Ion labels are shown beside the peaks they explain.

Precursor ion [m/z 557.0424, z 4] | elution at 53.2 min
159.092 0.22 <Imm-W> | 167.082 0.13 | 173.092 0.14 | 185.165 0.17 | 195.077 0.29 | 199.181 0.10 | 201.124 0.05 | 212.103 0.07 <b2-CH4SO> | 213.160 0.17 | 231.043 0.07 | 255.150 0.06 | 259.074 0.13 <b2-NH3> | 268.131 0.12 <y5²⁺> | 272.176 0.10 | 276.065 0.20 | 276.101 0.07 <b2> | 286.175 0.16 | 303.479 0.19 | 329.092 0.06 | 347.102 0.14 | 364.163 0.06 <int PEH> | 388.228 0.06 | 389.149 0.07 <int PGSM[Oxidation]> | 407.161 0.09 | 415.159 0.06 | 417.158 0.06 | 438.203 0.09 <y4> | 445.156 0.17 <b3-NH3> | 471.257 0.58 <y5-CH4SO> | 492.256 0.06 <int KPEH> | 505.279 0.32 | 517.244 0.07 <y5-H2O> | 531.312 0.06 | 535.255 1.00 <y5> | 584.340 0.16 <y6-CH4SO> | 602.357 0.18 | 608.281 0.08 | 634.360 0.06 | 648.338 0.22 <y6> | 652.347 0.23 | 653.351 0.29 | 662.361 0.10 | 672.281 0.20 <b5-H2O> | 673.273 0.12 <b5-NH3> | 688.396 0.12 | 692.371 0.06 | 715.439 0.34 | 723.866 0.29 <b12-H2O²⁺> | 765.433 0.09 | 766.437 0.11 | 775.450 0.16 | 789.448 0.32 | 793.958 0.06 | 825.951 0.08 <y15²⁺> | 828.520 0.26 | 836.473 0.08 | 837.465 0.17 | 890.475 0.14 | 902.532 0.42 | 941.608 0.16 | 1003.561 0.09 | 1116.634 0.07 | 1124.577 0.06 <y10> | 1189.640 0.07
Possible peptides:
1. QM[Oxidation]WLDLGLKPEHILPGSM[Oxidation]K (prob. 90%)
Calculated monoisotopic mass: 2224.1384 Da | Mass error: +0.9 ppm | Share of listed intensity explained: 38% | Cleavages seen: 6 of 18 | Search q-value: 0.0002 | Observed mass: 2224.140 Da

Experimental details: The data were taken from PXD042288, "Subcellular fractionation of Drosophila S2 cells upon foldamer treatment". Organism: Drosophila melanogaster. Recorded for this sample: material: cultured cells; medium: Schneider's Drosophila medium; time: 48 h. Digestion of the proteins employed trypsin. Data were collected with HCD fragmentation on Q Exactive HF.